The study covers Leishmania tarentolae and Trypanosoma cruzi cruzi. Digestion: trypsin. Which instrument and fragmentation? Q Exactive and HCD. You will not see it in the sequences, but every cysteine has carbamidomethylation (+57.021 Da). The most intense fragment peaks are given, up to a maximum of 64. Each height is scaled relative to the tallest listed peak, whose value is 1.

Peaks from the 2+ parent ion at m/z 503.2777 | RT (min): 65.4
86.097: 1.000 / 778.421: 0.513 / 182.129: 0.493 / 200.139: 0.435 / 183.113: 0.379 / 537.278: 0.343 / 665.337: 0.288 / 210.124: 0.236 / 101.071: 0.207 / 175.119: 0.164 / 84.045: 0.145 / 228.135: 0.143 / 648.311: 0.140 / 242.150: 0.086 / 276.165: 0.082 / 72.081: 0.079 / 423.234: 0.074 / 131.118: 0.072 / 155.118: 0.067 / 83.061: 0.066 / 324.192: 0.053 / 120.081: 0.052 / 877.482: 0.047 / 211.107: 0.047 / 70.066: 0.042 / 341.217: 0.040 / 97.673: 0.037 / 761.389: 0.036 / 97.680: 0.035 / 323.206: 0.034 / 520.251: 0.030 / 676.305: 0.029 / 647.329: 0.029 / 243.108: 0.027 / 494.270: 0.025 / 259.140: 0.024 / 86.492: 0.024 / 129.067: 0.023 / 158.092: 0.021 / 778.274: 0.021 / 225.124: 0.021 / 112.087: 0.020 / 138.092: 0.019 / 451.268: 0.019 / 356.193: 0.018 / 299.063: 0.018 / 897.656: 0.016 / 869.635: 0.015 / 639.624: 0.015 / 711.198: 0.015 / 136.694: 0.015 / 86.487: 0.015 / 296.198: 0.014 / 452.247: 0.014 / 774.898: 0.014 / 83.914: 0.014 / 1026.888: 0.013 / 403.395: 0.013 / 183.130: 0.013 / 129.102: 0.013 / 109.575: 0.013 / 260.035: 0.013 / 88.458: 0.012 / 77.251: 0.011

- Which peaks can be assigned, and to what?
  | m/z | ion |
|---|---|
| 86.097 | imm(L/I) |
| 778.421 | y6 |
| 200.139 | a2 |
| 537.278 | y4 |
| 665.337 | y5 |
| 210.124 | b2-H2O |
| 101.071 | a1 |
| 175.119 | y1 |
| 84.045 | imm(Q-NH3) |
| 228.135 | b2 |
| 648.311 | y5-NH3 |
| 242.150 | internal LQ |
| 276.165 | y2 |
| 72.081 | imm(V) |
| 423.234 | y3 |
| 324.192 | b3-NH3 |
| 120.081 | imm(F) |
| 877.482 | y7 |
| 211.107 | b2-NH3 |
| 341.217 | b3 |
| 761.389 | y6-NH3 |
| 323.206 | b3-H2O |
| 520.251 | y4-NH3 |
| 647.329 | y5-H2O |
| 243.108 | internal QN |
| 494.270 | p-H2O++ |
| 259.140 | y2-NH3 |
| 158.092 | y1-NH3 |
| 112.087 | imm(R-NH3) |
| 451.268 | b4-H2O |
| 356.193 | internal LQN |
| 452.247 | b4-NH3 |

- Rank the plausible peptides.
  QVLQNFTR
Est. probability: 0.99